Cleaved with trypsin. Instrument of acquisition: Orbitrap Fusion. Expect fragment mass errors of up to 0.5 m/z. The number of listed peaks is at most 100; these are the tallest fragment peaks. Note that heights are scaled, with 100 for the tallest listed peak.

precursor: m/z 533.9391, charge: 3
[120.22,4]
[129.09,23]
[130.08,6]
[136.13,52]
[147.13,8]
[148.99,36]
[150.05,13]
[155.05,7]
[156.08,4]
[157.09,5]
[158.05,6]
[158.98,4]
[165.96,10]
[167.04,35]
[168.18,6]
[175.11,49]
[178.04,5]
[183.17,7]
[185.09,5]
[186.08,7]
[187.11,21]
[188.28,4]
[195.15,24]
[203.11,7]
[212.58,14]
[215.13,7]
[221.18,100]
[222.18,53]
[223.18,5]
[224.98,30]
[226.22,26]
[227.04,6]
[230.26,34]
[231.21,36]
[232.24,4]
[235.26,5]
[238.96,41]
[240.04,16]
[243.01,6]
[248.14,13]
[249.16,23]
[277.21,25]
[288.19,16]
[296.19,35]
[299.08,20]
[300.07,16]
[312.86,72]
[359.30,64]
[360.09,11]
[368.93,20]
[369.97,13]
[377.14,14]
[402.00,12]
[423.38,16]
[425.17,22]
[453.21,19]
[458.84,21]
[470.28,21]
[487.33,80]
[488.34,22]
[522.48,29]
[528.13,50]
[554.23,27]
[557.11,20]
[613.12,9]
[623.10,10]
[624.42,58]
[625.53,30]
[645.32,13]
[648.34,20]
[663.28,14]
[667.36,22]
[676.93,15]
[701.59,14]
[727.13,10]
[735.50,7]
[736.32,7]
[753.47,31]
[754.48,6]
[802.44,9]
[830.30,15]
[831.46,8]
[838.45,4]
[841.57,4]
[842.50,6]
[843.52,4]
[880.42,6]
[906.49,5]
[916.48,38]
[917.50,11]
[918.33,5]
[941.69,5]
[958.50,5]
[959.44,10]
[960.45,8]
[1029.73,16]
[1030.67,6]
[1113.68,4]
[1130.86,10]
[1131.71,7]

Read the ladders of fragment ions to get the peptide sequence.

In neutral form, the 3+ precursor at m/z 533.9391 has a mass of 1598.795 Da.

From a start of water plus a proton (19.018), the y ions read from the C-terminal end:
y1 175.11: +156.09 = R
y2 288.19: +113.08 = L/I
y3 359.30: +71.11 = A
y4 487.33: +128.03 = K/Q
y5 624.42: +137.09 = H
y6 753.47: +129.05 = E
y7 916.48: +163.01 = Y
y8 1029.73: +113.25 = L/I
From the last y ion up to MH+: 570.07 = a stretch of undetermined residues

Putting the steps together: <gap 570.07>LYEH(K/Q)ALR. This is not a full sequence. I and L are not distinguished.

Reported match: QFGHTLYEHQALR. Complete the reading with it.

Gap 570.07 -> QFGHT (570.255)
Calculated mass 1598.795 Da; observed 1598.795 Da.

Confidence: 99%
Annotated peaks: immonium F (120.22); immonium Y (136.13); y1 (175.11); a2 (248.14); y2 (288.19); y5++ (312.86); y3 (359.30); y6++ (377.14); y10+++ (423.38); b4-NH3 (453.21); y7++ (458.84); b4 (470.28); y4 (487.33); y4 M+1 (488.34); precursor-H2O+++ (528.13); b5-NH3 (554.23); y5 (624.42); y5 M+1 (625.53); b6-NH3 (667.36); y6 (753.47); y6 M+1 (754.48); y7 (916.48); y7 M+1 (917.50); b8-H2O (958.50); y8 (1029.73); y8 M+1 (1030.67)